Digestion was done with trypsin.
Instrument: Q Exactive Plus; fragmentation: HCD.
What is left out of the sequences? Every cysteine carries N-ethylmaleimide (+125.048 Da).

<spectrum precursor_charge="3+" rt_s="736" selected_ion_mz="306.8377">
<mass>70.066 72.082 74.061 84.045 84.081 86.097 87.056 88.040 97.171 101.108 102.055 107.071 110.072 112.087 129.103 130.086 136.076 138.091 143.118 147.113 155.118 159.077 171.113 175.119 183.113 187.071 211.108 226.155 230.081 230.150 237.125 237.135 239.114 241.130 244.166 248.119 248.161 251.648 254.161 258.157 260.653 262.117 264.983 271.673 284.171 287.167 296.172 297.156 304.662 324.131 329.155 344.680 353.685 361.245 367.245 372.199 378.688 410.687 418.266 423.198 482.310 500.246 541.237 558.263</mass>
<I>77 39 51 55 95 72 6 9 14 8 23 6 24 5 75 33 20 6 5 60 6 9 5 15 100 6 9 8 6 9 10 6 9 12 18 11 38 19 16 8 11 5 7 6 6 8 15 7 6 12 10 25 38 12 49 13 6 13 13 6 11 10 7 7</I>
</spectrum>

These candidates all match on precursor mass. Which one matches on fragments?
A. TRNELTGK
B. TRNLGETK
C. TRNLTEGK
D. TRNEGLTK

Answer: D
Compare the matched b and y ions: 5 for A, 5 for B, 4 for C and 8 for D.

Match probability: 99%
What each peak is: 74.06 -> y1^2+ | 84.05 -> imm E-H2O | 84.08 -> imm K-NH3 | 86.10 -> imm L/I | 87.06 -> imm N | 101.11 -> imm K | 102.06 -> imm E | 112.09 -> imm R-NH3 | 129.10 -> y1-H2O | 130.09 -> y1-NH3 | 147.11 -> y1 | 230.15 -> y2-H2O | 241.13 -> b2-NH3 | 248.16 -> y2 | 258.16 -> b2 | 361.25 -> y3 | 372.20 -> b3 | 418.27 -> y4 | 541.24 -> b5-NH3 | 558.26 -> b5